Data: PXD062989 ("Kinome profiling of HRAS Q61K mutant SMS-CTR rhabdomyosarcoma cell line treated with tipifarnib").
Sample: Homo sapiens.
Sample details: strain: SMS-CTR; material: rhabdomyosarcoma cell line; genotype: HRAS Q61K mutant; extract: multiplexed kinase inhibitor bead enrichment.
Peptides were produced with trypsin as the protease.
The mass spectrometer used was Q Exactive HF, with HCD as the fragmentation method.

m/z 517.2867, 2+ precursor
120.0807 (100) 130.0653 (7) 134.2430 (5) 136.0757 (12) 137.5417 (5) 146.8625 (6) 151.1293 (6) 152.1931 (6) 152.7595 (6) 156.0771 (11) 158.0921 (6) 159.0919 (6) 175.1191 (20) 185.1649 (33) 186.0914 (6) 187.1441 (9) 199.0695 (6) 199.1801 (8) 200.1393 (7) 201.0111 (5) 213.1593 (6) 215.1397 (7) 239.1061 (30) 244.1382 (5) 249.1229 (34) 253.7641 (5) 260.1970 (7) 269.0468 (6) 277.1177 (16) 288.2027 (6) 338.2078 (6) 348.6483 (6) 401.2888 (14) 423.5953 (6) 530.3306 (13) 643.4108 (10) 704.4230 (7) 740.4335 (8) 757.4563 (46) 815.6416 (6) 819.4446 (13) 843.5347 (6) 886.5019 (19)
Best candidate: FENLEIIR 0.99
PTMs: none | Formula: C47H76N12O14 | Theoretical neutral mass: 1032.5604 Da | Bonds covered: 7 of 7 | Observed mass: 1032.559 Da | Peptide ends: one end was not made by the enzyme | Order not shown by the fragments: none
Marked peaks:
120.0807 (100)[immonium F] 130.0653 (7)[unknown] 134.2430 (5)[unknown] 136.0757 (12)[unknown] 137.5417 (5)[unknown] 146.8625 (6)[unknown] 151.1293 (6)[unknown] 152.1931 (6)[unknown] 152.7595 (6)[unknown] 156.0771 (11)[unknown] 158.0921 (6)[y(1)-NH3] 159.0919 (6)[unknown] 175.1191 (20)[y(1)] 185.1649 (33)[unknown] 186.0914 (6)[unknown] 187.1441 (9)[unknown] 199.0695 (6)[unknown] 199.1801 (8)[unknown] 200.1393 (7)[unknown] 201.0111 (5)[unknown] 213.1593 (6)[unknown] 215.1397 (7)[unknown] 239.1061 (30)[unknown] 244.1382 (5)[unknown] 249.1229 (34)[a(2)] 253.7641 (5)[unknown] 260.1970 (7)[unknown] 269.0468 (6)[unknown] 277.1177 (16)[b(2)] 288.2027 (6)[y(2)] 338.2078 (6)[unknown] 348.6483 (6)[unknown] 401.2888 (14)[y(3)] 423.5953 (6)[unknown] 530.3306 (13)[y(4)] 643.4108 (10)[y(5)] 704.4230 (7)[unknown] 740.4335 (8)[y(6)-NH3] 757.4563 (46)[y(6)] 815.6416 (6)[unknown] 819.4446 (13)[unknown] 843.5347 (6)[unknown] 886.5019 (19)[y(7)]